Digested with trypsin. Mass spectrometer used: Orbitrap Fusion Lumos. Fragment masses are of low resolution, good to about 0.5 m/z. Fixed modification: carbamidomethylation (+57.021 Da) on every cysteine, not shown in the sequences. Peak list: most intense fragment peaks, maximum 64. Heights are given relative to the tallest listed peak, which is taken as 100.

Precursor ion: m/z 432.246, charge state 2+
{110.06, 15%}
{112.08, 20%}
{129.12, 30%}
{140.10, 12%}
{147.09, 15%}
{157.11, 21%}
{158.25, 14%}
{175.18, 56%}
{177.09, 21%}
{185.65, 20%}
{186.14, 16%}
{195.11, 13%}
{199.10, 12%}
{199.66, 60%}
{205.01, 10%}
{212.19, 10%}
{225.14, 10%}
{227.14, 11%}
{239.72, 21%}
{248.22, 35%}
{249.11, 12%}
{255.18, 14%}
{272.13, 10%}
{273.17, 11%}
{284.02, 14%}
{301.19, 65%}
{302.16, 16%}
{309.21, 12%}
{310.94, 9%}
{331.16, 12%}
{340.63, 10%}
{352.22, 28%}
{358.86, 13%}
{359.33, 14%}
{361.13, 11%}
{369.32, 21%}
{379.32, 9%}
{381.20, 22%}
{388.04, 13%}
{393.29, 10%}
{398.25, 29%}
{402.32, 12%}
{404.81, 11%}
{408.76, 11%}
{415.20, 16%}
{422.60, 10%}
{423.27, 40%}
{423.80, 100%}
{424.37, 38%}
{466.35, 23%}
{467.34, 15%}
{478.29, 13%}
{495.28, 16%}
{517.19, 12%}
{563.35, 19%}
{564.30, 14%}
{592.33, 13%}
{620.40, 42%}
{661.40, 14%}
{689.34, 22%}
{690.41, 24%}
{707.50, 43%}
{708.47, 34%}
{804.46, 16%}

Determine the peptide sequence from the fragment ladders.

The precursor at m/z 432.246 with charge 2+ has a neutral mass of 862.477 Da.

y ions, from the C-terminus, starting at water plus a proton (19.018):
y1 175.18: +156.16 = R
y2 272.13: +96.95 = P
y3 369.32: +97.19 = P
y4 466.35: +97.03 = P
y5 563.35: +97.00 = P
y6 620.40: +57.05 = G
y7 707.50: +87.10 = S
From the last y ion up to MH+: 155.98 = R

From a start of one proton (1.007), the b ions read from the N-terminal end:
b ion 301.19: +300.18 = tentatively H + Y, or N + W, order unknown
b ion 398.25: +97.06 = P
b ion 495.28: +97.03 = P
b ion 592.33: +97.05 = P
b ion 689.34: +97.01 = P
Remaining mass between the last b ion and MH+ - H2O: 156.13 = R

The sequence assigned to this spectrum is RSGPPPPR, and its computed mass is 862.477 Da.

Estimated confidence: almost certain
Interpreted peaks: 129.12 a1, 157.11 y1-H2O, 175.18 y1, 199.66 b4++, 227.14 b2-NH3, 248.22 b5++, 255.18 y2-NH3, 272.13 y2, 273.17 a3, 301.19 b3, 310.94 y6++, 352.22 y3-NH3, 369.32 y3, 381.20 b4-NH3, 398.25 b4, 423.27 precursor-H2O++, 466.35 y4, 478.29 b5-NH3, 495.28 b5, 563.35 y5, 592.33 b6, 620.40 y6, 689.34 b7, 690.41 y7-NH3, 707.50 y7